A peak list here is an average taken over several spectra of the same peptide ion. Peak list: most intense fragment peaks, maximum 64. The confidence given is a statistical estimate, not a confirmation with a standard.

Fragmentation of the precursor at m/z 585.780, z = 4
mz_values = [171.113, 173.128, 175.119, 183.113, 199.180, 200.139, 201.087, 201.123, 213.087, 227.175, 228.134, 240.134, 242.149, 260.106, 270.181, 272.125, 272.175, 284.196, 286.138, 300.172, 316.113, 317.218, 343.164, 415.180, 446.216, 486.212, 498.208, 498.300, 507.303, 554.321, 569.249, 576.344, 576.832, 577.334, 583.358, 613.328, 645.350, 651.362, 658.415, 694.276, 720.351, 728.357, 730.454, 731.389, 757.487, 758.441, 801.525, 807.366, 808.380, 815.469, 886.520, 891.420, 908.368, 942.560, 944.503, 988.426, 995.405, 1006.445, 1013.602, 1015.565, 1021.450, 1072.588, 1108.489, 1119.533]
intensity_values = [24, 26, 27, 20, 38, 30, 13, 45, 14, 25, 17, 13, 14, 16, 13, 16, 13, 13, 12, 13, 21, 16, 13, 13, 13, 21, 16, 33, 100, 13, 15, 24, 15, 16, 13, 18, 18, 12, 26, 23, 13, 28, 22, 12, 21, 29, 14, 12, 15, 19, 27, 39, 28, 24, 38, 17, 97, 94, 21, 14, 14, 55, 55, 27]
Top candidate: ISGYRN[Deamidated]DVSDLIDYDDHTLK [0.90]
Elemental formula: C101H154N26O38 | Theoretical neutral mass: 2339.0917 Da | Matched intensity: 28% | Bonds covered: 9 of 19 | From protein: Vitamin B12 transporter BtuB (btuB, P06129) | Residues: 453-472 | Species: Escherichia coli | Stretches of unproven order: I1-S2, G3-D7, V8-D10, H17-K20
Peak labels:
498.300: y4
613.328: y5
728.357: y6
891.420: y7
446.216: y7^2
1006.445: y8
1119.533: y9
201.123: b2
807.366: b7
1108.489: b10
988.426: y8-H2O
183.113: b2-H2O
240.134: b3-H2O
173.128: a2

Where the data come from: Biological source: Escherichia coli. The experiment used HCD for fragmentation.